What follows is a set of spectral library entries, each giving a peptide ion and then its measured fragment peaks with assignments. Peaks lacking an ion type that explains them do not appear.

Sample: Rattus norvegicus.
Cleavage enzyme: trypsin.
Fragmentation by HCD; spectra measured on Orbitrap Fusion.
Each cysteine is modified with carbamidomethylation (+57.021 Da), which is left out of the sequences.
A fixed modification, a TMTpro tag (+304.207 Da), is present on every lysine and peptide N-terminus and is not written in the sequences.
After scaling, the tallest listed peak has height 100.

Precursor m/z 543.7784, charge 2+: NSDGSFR
120.081 18 immonium F
157.108 1 y1-H2O
158.092 10 y1-NH3
175.119 36 y1
207.113 4 int SF-CO
235.108 2 int SF
260.088 2 int SDG
305.161 13 y2-NH3
305.214 4 intact tag
322.187 5 y2
391.262 2 a1
392.193 2 y3-NH3
409.219 2 y3
419.257 6 b1
448.230 4 y4-H2O
449.214 5 y4-NH3
466.241 100 y4
506.289 3 b2
564.241 2 y5-NH3
581.267 3 y5
621.316 19 b3
651.273 2 y6-NH3
668.299 3 y6
678.337 6 b4
737.374 6 a5
747.359 6 b5-H2O
765.370 12 b5
Reliability: secure

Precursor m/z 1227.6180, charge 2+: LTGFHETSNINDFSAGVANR
158.092 4 y1-NH3
175.119 21 y1
267.109 4 int HE
272.135 7 y2-NH3
289.161 7 y2
305.214 21 intact tag
343.173 5 y3-NH3
360.199 13 y3
390.303 30 a1
418.298 61 b1
443.203 5 int TGFH
491.351 5 a2
516.289 12 y5
519.346 23 b2
576.367 27 b3
587.325 14 y6
674.357 17 y7
695.441 26 a4
702.874 4 b10++
723.436 33 b4
803.416 4 y8-H2O
817.409 8 b12++
821.425 100 y8
832.500 13 a5
860.494 23 b5
918.440 4 y9-H2O
934.460 4 b14++
936.453 10 y9
961.543 9 a6
989.536 18 b6
989.981 4 b16-NH3++
998.489 3 b16++
1033.470 6 y10-NH3
1050.496 15 y10
1072.575 4 b7-H2O
1090.581 7 b7
1163.578 7 y11
1218.611 9 precursor-H2O++
1219.108 18 precursor-NH3++
1260.594 5 y12-NH3
1277.621 8 y12
1291.658 7 b9
1364.653 12 y13
1404.741 3 b10
1448.681 3 y14-NH3
1465.701 18 y14
1594.747 10 y15
1633.816 4 b12
1731.806 8 y16
1878.881 3 y17
1935.892 4 y18
Reliability: secure

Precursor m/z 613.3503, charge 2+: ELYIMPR
136.076 62 immonium Y
158.092 15 y1-NH3
175.119 47 y1
249.160 15 int LY-CO
255.145 89 y2-NH3
272.172 65 y2
277.155 22 int LY
305.214 27 intact tag
386.186 22 y3-NH3
390.238 15 int LYI
403.212 21 y3
406.262 15 a1
434.257 41 b1
516.295 13 y4
519.346 7 a2
547.341 48 b2
679.359 17 y5
682.409 15 a3
710.404 100 b3
792.443 52 y6
795.493 8 a4
823.488 44 b4
954.527 13 b5
Reliability: secure

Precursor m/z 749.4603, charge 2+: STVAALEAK
305.214 46 intact tag
314.171 3 int ALE
364.251 9 a1
374.236 6 y4-NH3++
392.246 54 b1
451.320 98 y1
465.299 8 a2
475.283 11 b2-H2O
493.294 58 b2
522.357 79 y2
564.367 25 a3
574.351 13 b3-H2O
592.362 74 b3
633.389 8 y3-H2O
635.405 7 a4
651.399 55 y3
663.400 90 b4
706.442 7 a5
734.437 100 b5
740.454 7 precursor-H2O++
764.483 37 y4
819.525 6 a6
835.521 39 y5
847.521 56 b6
906.558 37 y6
948.569 4 a7
976.563 58 b7
1005.626 7 y7
1019.608 3 a8
1047.600 22 b8
1106.672 11 y8
Reliability: secure

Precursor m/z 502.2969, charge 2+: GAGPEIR
155.082 5 int GP
157.108 3 y1-H2O
158.092 12 y1-NH3
175.119 71 y1
199.108 2 int PE-CO
227.103 13 int PE
271.177 16 y2-NH3
284.124 12 int GPE
288.203 100 y2
305.215 13 intact tag
340.187 5 int PEI
355.161 4 int AGPE
362.236 9 b1
397.208 2 int GPEI
405.278 4 a2
433.273 13 b2
490.295 37 b3
497.272 9 y4-NH3
514.299 6 y4
554.294 8 y5-NH3
571.320 6 y5
625.330 2 y6-NH3
642.357 4 y6
688.395 13 a5
716.391 41 b5
Reliability: secure